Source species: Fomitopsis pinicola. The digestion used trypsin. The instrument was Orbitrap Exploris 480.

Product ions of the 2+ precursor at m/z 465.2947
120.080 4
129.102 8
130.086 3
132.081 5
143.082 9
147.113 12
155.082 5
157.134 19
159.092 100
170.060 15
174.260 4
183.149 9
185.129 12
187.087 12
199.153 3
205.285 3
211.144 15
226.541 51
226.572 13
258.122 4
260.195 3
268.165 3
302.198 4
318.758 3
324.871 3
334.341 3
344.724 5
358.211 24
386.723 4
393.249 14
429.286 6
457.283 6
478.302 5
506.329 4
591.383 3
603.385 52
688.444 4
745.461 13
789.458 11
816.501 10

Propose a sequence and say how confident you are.
LAGPIAFLK
How sure: 99%

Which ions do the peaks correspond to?
147.113: y1; 260.195: y2; 478.302: y4; 591.383: y5; 688.444: y6; 344.724: y6++; 745.461: y7; 816.501: y8; 185.129: b2; 129.102: y1-H2O; 130.086: y1-NH3; 157.134: a2; 120.080: immonium F

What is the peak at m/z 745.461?
The signal at m/z 745.461 corresponds to y7, namely the last 7 residues (GPIAFLK), charge 1+.